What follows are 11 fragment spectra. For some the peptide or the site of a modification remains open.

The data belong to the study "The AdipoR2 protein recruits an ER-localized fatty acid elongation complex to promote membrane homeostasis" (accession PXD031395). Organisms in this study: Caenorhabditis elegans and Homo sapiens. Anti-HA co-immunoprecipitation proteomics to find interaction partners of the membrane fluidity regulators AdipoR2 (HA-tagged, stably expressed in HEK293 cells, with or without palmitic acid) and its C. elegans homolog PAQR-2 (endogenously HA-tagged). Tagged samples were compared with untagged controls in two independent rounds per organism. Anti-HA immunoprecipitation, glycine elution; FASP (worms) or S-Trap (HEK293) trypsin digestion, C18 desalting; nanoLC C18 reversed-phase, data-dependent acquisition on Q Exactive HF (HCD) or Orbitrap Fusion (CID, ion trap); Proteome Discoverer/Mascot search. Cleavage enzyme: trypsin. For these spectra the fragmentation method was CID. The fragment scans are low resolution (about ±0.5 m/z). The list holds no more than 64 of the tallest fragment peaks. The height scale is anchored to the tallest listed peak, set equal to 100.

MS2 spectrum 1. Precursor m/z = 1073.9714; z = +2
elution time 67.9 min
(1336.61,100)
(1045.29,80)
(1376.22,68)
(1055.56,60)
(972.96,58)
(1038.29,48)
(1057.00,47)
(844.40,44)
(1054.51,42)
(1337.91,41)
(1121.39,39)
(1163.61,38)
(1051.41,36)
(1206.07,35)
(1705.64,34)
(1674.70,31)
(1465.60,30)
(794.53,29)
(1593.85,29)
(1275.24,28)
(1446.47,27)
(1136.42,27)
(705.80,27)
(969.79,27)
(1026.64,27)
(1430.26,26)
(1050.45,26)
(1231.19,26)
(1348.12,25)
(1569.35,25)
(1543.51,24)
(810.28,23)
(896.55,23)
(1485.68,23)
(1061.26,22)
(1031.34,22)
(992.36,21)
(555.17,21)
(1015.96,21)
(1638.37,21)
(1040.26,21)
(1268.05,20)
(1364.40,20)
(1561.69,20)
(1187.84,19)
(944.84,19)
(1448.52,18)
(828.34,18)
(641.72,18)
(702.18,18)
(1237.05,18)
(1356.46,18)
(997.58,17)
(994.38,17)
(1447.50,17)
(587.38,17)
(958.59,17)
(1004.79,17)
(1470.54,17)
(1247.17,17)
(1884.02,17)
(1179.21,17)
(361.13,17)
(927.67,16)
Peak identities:
- y3 +DVK, 361.13
- y5 +LL, 587.38
- y8 +YQ[+0.9840]I, 992.36
- y9 +E, 1121.39
- y11 +SQ, 1336.61
- b4, 555.17
- b11-NH3, 1430.26
- b12-NH3, 1543.51
Potential peptides: {"C[+45.9877]EM[+15.9949]EQQSQEYQ[+0.9840]ILLDVK": "weak"}
Observed mass: 2145.928 Da

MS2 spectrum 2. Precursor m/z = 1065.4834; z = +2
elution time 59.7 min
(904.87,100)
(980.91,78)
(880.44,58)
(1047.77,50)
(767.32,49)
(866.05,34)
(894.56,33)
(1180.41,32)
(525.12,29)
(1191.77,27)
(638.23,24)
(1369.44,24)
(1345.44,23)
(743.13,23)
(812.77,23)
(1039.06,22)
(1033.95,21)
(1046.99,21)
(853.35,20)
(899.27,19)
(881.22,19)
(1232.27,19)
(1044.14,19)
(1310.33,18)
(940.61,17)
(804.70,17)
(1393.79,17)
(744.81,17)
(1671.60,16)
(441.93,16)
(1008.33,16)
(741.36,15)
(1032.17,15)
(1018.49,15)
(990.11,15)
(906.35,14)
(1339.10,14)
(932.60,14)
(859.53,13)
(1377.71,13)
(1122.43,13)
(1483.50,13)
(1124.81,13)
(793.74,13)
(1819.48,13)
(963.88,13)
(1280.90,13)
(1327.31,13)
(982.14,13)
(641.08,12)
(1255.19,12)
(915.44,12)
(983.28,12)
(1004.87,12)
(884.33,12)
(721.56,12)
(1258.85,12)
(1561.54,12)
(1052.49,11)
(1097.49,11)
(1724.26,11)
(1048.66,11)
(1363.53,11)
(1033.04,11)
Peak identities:
- y4, 525.12
- y5 +L, 638.23
- y6 +E, 767.32
- y7 +L, 880.44
- y8 +Q, 1008.33
- y10 +TA, 1180.41
- y12(2+) +NF, 721.56
- b11, 1122.43
- b13 +QL, 1363.53
- b13-H2O, 1345.44
Potential peptides: {"TNDEGN[+0.9840]GNFTAQLELTNYK": "moderate", "TN[+0.9840]DEGNGNFTAQLELTNYK": "very weak", "TNDEGNGN[+0.9840]FTAQLELTNYK": "very weak"}
The fragments leave the site open.
Observed mass: 2128.952 Da

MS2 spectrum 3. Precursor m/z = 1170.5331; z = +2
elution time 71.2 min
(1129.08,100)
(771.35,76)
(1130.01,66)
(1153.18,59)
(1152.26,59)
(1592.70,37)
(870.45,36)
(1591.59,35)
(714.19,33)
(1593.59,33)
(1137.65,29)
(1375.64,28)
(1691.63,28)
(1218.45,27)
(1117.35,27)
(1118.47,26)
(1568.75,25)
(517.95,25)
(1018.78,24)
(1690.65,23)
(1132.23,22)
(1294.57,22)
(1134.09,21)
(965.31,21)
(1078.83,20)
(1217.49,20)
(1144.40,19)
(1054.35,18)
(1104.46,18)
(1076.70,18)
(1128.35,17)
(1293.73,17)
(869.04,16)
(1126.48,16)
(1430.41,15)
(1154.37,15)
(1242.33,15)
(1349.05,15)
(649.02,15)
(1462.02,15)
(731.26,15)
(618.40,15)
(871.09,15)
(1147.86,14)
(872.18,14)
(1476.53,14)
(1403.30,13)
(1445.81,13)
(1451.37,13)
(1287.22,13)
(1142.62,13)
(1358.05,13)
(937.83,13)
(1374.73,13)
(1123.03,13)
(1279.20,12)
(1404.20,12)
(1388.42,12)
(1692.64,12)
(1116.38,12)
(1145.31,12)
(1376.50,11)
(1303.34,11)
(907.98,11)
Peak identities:
- y6, 714.19
- y7 +G, 771.35
- y8 +V, 870.45
- y11 +SLM[+15.9949], 1217.49
- y13 +GT, 1375.64
- y14 +T, 1476.53
- y15 +D, 1591.59
- y16 +V, 1690.65
- y18(2+) +AI, 937.83
- b6, 649.02
- b15, 1568.75
- b11-H2O, 1104.46
- b14-H2O, 1451.37
- b5-H2O or y4, 517.95
- y13+i, 1376.50
- y15+i, 1592.70
- y16+i, 1691.63
Potential peptides: {"EGC[+45.9877]EAIVDTGTSLM[+15.9949]VGPVDEVR with an M+1 precursor": "very strong"}
Explained intensity: 31%
Observed mass: 2339.052 Da (M+1 peak)
Order not fixed by the main ion series: E1-E4, A5-I6, G10-T11, S12-M14, P17-R22

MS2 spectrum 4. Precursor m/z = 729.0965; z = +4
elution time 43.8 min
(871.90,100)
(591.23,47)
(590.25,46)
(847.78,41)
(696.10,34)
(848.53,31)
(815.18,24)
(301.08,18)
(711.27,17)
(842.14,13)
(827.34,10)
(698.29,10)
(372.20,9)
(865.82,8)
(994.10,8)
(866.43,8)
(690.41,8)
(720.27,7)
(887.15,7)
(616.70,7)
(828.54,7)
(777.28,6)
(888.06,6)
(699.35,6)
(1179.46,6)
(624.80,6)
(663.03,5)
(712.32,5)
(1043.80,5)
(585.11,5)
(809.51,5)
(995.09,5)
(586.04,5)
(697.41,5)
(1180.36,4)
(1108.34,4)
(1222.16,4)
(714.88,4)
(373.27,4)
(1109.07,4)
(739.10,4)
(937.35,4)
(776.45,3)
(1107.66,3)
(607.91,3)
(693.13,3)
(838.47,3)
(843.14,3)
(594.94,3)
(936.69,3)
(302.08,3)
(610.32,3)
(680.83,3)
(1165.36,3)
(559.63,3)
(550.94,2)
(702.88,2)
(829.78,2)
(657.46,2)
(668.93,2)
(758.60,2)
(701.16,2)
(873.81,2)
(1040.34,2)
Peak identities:
- y3 +PGK, 301.08
- y4 +A, 372.20
- y6 +NV, 585.11
- y7 +I, 698.29
- y8 +E, 827.34
- y10 +NV, 1040.34
- b17(2+), 937.35
- b18(2+) +N, 994.10
- b20(2+) +VE, 1108.34
- b22(2+) +IN, 1222.16
- b22(3+), 815.18
- b24(3+) +VA, 871.90
- b23-H2O(3+), 842.14
- b24-H2O(3+), 865.82
Potential peptides: {"N[+0.9840]HKEEM[+15.9949]SQLTGQN[+0.9840]SGDVNVEINVAPGK": "very weak", "N[+0.9840]HKEEM[+15.9949]SQLTGQ[+0.9840]NSGDVNVEINVAPGK": "very weak", "NHKEEM[+15.9949]SQLTGQ[+0.9840]N[+0.9840]SGDVNVEINVAPGK": "very weak", "N[+0.9840]HKEEM[+15.9949]SQ[+0.9840]LTGQNSGDVNVEINVAPGK": "very weak"}
The fragments leave the site open.
Observed mass: 2912.357 Da

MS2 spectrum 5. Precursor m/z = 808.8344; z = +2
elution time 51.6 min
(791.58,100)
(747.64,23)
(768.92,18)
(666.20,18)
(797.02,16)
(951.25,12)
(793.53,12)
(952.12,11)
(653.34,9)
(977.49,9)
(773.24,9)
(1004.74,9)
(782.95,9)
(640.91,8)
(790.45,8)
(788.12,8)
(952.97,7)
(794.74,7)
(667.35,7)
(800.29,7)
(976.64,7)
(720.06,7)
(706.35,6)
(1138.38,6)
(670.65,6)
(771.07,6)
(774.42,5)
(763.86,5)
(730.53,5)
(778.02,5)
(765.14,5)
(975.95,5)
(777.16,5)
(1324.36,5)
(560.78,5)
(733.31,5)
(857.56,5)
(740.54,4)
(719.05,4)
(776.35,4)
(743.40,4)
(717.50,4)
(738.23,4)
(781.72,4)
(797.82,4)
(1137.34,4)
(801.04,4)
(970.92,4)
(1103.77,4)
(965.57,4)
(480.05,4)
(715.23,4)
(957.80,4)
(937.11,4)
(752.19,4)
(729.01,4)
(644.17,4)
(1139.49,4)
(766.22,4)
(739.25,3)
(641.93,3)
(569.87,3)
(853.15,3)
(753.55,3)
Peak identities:
- y5, 480.05
- y7 +SV, 666.20
- b6, 640.91
- b7 +P, 738.23
- b9 +NV, 951.25
- b11 +SV, 1137.34
- b7-H2O, 720.06
- b6+i, 641.93
- y7+i, 667.35
Potential peptides: {"M[+15.9949]SGEC[+45.9877]APNVSVSVSTS": "weak"}
Observed mass: 1615.654 Da

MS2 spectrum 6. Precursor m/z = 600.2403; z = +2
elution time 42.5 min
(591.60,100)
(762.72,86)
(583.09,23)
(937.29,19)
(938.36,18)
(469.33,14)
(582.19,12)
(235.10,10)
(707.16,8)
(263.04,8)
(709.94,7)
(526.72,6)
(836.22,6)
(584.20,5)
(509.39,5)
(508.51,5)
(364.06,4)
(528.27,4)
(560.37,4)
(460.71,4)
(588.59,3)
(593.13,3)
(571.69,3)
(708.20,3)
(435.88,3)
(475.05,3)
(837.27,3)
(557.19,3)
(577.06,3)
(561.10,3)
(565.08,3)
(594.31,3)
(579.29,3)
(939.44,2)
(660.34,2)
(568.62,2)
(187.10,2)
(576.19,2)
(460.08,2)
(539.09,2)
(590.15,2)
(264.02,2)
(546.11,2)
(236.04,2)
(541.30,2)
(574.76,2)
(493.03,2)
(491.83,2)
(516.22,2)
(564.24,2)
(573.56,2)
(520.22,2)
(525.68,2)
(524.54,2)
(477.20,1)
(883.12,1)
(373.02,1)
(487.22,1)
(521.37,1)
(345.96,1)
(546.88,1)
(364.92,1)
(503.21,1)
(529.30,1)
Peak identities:
- y4, 477.20
- y6 +DN[+0.9840], 707.16
- y7 +E, 836.22
- y8 +T, 937.29
- y8(2+), 469.33
- b2 +C[+45.9877]L, 263.04
- b3 +T, 364.06
- b4-H2O, 475.05
- a2, 235.10
- b3+i, 364.92
- y6+i, 708.20
- y7+i, 837.27
Potential peptides: {"C[+45.9877]LTEDN[+0.9840]GSWK": "strong"}
Explained intensity: 19%
Observed mass: 1198.466 Da
Order not fixed by the main ion series: C1-L2, D5-N6, G7-K10

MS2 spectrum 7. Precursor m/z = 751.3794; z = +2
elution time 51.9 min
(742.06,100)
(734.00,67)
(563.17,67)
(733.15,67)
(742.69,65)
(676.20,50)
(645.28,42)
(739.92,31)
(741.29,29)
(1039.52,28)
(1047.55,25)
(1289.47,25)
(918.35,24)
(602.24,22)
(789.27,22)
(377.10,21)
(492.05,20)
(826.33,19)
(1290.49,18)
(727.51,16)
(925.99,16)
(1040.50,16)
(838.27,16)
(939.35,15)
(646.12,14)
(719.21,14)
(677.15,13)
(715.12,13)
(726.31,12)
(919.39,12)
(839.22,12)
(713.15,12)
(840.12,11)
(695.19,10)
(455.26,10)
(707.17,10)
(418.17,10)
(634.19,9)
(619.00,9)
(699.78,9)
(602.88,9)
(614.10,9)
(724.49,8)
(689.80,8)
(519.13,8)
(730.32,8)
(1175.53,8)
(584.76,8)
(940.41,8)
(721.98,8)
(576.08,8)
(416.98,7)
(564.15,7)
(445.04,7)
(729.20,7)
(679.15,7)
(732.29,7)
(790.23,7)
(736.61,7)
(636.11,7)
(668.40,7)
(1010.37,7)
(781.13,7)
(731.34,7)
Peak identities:
- y3 +SDR, 377.10
- y4 +N[+0.9840], 492.05
- y5 +A, 563.17
- y6 +I, 676.20
- y7 +I, 789.27
- y8 +E, 918.35
- y11 +GAE, 1175.53
- y13 +GG, 1289.47
- y13(2+), 645.28
- b6, 455.26
- b8 +EE, 713.15
- b9 +I, 826.33
- b10 +I, 939.35
- b11 +A, 1010.37
- y13-H2O(2+), 636.11
- b8-H2O, 695.19
- precursor-H2O(2+), 742.06
- y5+i, 564.15
- y6+i, 677.15
- y7+i, 790.23
- y8+i, 919.39
- b10+i, 940.41
- y13+i, 1290.49
Potential peptides: {"LVGGGAEEIIAN[+0.9840]SDR": "very strong"}
Explained intensity: 44%
Observed mass: 1500.744 Da
Order not fixed by the main ion series: L1-V2, G5-A6, S13-R15

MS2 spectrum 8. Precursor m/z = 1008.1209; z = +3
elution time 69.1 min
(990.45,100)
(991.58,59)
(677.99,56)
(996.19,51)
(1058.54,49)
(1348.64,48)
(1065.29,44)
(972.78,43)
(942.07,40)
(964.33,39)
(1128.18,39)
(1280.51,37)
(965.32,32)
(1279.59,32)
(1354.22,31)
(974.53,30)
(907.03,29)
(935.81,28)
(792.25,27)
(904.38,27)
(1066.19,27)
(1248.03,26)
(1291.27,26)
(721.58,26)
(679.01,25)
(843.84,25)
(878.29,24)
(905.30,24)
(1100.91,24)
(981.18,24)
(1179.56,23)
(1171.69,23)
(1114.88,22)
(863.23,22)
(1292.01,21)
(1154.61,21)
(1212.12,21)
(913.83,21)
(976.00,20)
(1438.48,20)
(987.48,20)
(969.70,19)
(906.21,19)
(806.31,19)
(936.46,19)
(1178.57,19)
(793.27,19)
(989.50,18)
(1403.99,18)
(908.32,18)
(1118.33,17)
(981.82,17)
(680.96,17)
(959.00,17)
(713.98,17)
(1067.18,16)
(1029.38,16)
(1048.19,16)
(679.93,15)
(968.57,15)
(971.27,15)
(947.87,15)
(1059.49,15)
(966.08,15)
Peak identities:
- y8, 964.33
- y9 +T, 1065.29
- y10 +L, 1178.57
- y11 +T, 1279.59
- y17(2+), 947.87
- y18(2+) +Y, 1029.38
- y20(2+) +C[+45.9877]T, 1154.61
- y21(2+) +D, 1212.12
- y23(2+) +SA, 1291.27
- y24(2+) +N[+0.9840], 1348.64
- y25(3+) +Q, 942.07
- b10, 1128.18
- b26(2+), 1438.48
- y9+i, 1066.19
Potential peptides: {"TPQN[+0.9840]SADC[+45.9877]TYNLSSTLTLTSTQYNSHK": "weak", "TPQNSADC[+45.9877]TYNLSSTLTLTSTQYNSHK with an M+1 precursor": "very weak", "TPQ[+0.9840]NSADC[+45.9877]TYNLSSTLTLTSTQYNSHK": "very weak"}
Observed mass: 3021.341 Da

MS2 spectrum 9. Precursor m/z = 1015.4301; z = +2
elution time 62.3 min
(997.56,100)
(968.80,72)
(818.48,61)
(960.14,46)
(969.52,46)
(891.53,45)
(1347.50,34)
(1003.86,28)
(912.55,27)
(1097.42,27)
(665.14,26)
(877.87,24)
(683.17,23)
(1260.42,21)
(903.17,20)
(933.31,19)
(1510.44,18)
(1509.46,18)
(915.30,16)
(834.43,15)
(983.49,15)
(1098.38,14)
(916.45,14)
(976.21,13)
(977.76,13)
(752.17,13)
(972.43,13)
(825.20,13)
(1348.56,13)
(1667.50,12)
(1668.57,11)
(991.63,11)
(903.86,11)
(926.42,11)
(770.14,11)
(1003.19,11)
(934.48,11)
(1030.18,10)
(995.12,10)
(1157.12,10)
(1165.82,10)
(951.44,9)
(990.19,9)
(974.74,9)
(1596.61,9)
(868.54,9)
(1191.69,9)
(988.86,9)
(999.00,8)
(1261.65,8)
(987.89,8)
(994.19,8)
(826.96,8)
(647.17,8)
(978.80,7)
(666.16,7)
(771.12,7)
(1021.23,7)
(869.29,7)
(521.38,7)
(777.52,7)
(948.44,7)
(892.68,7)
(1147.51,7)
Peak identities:
- y11, 926.42
- y12 +G, 983.49
- y14 +GG, 1097.42
- y15 +Y, 1260.42
- y16 +S, 1347.50
- y17 +Y, 1510.44
- b8, 683.17
- b9 +S, 770.14
- b10 +Y, 933.31
- b11 +G, 990.19
- b18, 1509.46
- b19 +S, 1596.61
- b20 +A, 1667.50
- b8-H2O, 665.14
- b9-H2O, 752.17
- b10-H2O, 915.30
- b11-H2O, 972.43
- b10+i, 934.48
- y14+i, 1098.38
- y16+i, 1348.56
- b20+i, 1668.57
Potential peptides: {"GGGGSFGYSYGGGSGGGFSASSLG": "strong"}
Explained intensity: 31%
Observed mass: 2028.846 Da
Order not fixed by the main ion series: G1-G7, S14-F18, S21-G24

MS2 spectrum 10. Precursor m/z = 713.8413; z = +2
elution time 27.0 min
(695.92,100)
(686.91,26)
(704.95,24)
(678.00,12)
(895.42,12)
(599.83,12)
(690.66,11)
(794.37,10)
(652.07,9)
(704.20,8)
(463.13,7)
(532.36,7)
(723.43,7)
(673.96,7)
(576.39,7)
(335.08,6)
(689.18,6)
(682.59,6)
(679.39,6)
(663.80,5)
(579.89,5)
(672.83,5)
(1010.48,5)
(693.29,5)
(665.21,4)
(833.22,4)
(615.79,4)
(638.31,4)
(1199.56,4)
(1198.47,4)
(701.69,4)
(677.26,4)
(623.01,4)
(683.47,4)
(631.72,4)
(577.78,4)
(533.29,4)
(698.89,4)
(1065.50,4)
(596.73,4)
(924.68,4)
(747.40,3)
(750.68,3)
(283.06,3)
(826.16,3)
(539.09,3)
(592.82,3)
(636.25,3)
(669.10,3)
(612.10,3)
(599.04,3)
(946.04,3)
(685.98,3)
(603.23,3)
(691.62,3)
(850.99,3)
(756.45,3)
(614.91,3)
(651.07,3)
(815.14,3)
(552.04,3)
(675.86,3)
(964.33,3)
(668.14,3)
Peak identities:
- y3 +TSK, 335.08
- y4 +Q, 463.13
- y5 +I, 576.39
- y6 +M[+15.9949], 723.43
- y7 +A, 794.37
- y8 +T, 895.42
- y9 +N[+0.9840], 1010.48
- y11 +ST, 1198.47
- y11(2+), 599.83
- b5, 532.36
- b7 +TA, 704.20
- b9 +M[+15.9949]I, 964.33
- b8-H2O, 833.22
- precursor-H2O(2+), 704.95
Potential peptides: {"EVSTN[+0.9840]TAM[+15.9949]IQTSK": "very strong"}
Explained intensity: 26%
Observed mass: 1425.668 Da
Order not fixed by the main ion series: E1-V2, S3-T4, T11-K13

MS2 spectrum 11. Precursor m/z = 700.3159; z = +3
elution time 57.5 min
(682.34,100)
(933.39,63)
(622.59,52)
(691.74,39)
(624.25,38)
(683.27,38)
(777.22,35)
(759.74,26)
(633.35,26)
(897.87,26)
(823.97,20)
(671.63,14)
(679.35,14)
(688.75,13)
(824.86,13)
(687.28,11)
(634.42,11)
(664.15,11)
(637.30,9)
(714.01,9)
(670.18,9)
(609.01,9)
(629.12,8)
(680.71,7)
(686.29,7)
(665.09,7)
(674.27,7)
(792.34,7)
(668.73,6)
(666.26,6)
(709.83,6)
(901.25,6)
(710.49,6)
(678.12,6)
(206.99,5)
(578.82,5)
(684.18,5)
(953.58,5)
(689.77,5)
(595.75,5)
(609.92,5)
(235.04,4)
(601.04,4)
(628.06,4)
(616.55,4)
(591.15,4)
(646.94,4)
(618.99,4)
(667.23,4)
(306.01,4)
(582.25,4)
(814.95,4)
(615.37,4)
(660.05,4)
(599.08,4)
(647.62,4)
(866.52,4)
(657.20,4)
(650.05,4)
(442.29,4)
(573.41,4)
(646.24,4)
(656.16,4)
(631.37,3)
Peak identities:
- y11(2+), 578.82
- y13(2+) +C[+45.9877]L, 709.83
- y14(2+) +V, 759.74
- y15(2+) +E, 823.97
- y16(2+) +M[+15.9949], 897.87
- y17(2+) +A, 933.39
- y17(3+), 622.59
- y18(3+) +F, 671.63
- b2 +SF, 235.04
- b3 +A, 306.01
- b5 +M[+15.9949]E, 582.25
- b11(2+), 609.01
- b14(2+) +HVT, 777.22
Potential peptides: {"SFAM[+15.9949]EVC[+45.9877]LTGN[+0.9840]HVTAQEAK": "weak"}
Observed mass: 2097.926 Da